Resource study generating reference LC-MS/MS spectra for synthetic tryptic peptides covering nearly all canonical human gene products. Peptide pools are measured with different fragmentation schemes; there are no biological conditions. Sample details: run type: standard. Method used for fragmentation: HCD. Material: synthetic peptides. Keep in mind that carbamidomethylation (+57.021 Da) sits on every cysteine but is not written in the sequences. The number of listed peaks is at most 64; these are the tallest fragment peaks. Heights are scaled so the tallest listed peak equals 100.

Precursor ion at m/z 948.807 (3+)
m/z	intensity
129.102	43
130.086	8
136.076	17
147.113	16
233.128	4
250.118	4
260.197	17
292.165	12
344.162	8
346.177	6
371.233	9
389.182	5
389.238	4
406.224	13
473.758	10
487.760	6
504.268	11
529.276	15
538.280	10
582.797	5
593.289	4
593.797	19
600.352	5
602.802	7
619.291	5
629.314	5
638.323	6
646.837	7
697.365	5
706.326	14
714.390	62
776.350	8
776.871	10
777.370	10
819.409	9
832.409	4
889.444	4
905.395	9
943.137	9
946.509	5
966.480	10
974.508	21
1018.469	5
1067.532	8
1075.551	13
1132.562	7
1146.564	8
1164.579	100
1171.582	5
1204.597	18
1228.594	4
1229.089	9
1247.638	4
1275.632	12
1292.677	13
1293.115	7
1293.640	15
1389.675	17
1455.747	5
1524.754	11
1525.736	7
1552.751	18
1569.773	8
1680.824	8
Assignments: 147.113: y(1) +K, 260.197: y(2) +L, 389.238: y(3) +E, 504.268: y(4) +D, 619.291: y(5) +D, 706.326: y(6) +S, 819.409: y(7) +L, 966.480: y(8) +F, 1067.532: y(9) +T, 1164.579: y(10) +P, 582.797: y(10) 2+, 1292.677: y(11) +K, 646.837: y(11) 2+, 1455.747: y(12) +Y, 1569.773: y(13) +N, 371.233: b(3) +TLR, 600.352: b(6) +GAT, 714.390: b(7) +N, 406.224: b(8) 2+ +P, 974.508: b(9) +Y, 487.760: b(9) 2+, 1075.551: b(10) +T, 538.280: b(10) 2+, 1204.597: b(11) +E, 602.802: b(11) 2+, 1275.632: b(12) +A, 638.323: b(12) 2+, 1389.675: b(13) +N, 1552.751: b(14) +Y, 776.871: b(14) 2+, 1680.824: b(15) +K, 889.444: b(16) 2+ +P, 1228.594: b(22) 2+, 1293.115: b(23) 2+ +E, 129.102: y(1)-H2O, 130.086: y(1)-NH3, 1146.564: y(10)-H2O, 1229.089: y(22)-NH3 2+, 292.165: b(6)-NH3 2+, 697.365: b(7)-NH3, 529.276: b(10)-H2O 2+, 593.797: b(11)-H2O 2+, 629.314: b(12)-H2O 2+, 832.409: b(15)-NH3 2+, 946.509: a(9), 1247.638: a(12), 1524.754: a(14), 943.137: prec-NH3 3+, 346.177: internal PTF, 136.076: Imm-Y, 777.370: b(14) 2+ isotope
Candidates, best first:
* TLRGATNPYTEANYKPTFLSDDELK (high, 99%)
PTMs: none; Monoisotopic mass: 2843.3978 Da; Bond coverage: 20 of 24; Neutral mass: 2843.399 Da; Stretches of unproven order: T1-R3, G4-T6